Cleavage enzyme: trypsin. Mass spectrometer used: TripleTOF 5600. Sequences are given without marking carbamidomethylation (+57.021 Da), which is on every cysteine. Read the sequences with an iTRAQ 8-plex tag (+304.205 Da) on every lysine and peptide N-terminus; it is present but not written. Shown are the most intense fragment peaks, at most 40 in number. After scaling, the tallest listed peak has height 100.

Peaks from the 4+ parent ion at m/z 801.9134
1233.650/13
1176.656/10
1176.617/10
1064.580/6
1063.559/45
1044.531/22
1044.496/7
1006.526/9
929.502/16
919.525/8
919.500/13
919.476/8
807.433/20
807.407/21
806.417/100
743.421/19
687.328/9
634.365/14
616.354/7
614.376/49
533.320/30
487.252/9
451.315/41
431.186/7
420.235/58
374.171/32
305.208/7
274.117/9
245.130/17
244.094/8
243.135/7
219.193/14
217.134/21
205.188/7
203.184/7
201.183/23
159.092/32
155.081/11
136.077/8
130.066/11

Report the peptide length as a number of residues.
Length: 23 residues.

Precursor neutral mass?
By the relation M = (m/z − 1.00728) × 4, M is 3203.624 Da.

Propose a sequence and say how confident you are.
{"DLTGDISGLGPFELEALQDWEYK": 0.95}

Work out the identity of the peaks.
[(136.077, "imm. Y"), (155.081, "int GP"), (159.092, "imm. W"), (244.094, "int QD"), (305.208, "tag ion"), (374.171, "int PFE"), (420.235, "b1"), (431.186, "int GPFE"), (451.315, "y1"), (487.252, "int PFEL"), (533.320, "b2"), (614.376, "y2"), (616.354, "b3-18"), (634.365, "b3"), (687.328, "int PFELEA"), (743.421, "y3"), (806.417, "b5"), (919.500, "b6"), (929.502, "y4"), (1006.526, "b7"), (1044.531, "y5"), (1063.559, "b8"), (1176.656, "b9"), (1233.650, "b10")]

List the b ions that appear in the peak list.
b1, b2, b3, b5, b6, b7, b8, b9 and b10.

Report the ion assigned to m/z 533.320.
Ion: b2. m/z: 533.320. Corresponds to the first 2 residues (DL), charge 1+.

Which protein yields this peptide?
Cytochrome b5 heme-binding domain-containing protein (Ahy_A05g021999, A0A445CZB2), residues 134 to 156 (shared; other genes: 2).

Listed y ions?
y1, y2, y3, y4 and y5.